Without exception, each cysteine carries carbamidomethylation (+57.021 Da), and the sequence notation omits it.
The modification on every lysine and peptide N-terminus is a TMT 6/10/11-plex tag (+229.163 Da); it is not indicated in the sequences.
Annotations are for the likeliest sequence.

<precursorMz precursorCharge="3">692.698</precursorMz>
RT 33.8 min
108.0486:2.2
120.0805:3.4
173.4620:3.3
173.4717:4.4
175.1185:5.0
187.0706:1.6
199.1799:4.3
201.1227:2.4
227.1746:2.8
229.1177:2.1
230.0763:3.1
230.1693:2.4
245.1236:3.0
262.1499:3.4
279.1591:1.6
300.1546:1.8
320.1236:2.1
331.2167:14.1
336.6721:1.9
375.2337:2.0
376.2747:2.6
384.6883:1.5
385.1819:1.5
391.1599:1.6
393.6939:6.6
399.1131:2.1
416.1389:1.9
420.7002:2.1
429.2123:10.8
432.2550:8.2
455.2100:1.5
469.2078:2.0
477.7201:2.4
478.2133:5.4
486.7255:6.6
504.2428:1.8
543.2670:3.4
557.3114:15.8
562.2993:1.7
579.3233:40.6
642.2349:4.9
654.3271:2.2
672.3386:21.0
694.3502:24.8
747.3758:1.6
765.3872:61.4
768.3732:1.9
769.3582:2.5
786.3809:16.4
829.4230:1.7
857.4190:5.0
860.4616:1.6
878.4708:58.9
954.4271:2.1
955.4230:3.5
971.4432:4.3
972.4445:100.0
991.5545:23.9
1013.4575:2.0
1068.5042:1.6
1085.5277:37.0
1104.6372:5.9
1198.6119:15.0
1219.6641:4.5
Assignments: [(175.1185, "y1"), (262.1499, "y2"), (375.2337, "y3"), (432.2550, "y4"), (579.3233, "y5"), (694.3502, "y6"), (765.3872, "y7"), (878.4708, "y8"), (991.5545, "y9"), (1104.6372, "y10"), (1219.6641, "y11"), (331.2167, "b1"), (557.3114, "b3"), (672.3386, "b4"), (786.3809, "b5"), (857.4190, "b6"), (972.4445, "b7"), (1085.5277, "b8"), (1198.6119, "b9"), (245.1236, "y2-NH3"), (562.2993, "y5-NH3"), (747.3758, "y7-H2O"), (860.4616, "y8-H2O"), (654.3271, "b4-H2O"), (768.3732, "b5-H2O"), (769.3582, "b5-NH3"), (954.4271, "b7-H2O"), (955.4230, "b7-NH3"), (1068.5042, "b8-NH3"), (829.4230, "a6"), (187.0706, "int. AD"), (199.1799, "int. LL-CO"), (201.1227, "int. LS"), (227.1746, "int. LL"), (229.1177, "int. DL"), (230.0763, "int. DN"), (300.1546, "int. ADL"), (320.1236, "int. DFG"), (391.1599, "int. ADFG"), (416.1389, "int. DNAD"), (642.2349, "int. PEDNAD"), (120.0805, "imm. F"), (230.1693, "cleaved tag")]
Peptide call: TPEDNADLLIADFGLSR, probability 99%
Matched intensity: 88%
Backbone bonds with an ion: 15 of 16
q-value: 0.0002
From protein: Calcium/calmodulin dependent protein kinase-like protein (CTHT_0016150, G0S266)
Taxon: Chaetomium thermophilum
Stretches of unproven order: P2-E3

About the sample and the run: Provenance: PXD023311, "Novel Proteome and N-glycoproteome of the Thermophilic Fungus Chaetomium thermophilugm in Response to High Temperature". Sample: Thermochaetoides thermophila. Recorded for this sample: strain: CGMCC 3.17990; material: mycelium; medium: CCM medium; time: 3 days growth; temperature: 30, 50 and 55 °C mixed in one TMT set; fraction: 10. Digested with trypsin. Instrument: Q Exactive Plus; fragmentation: HCD.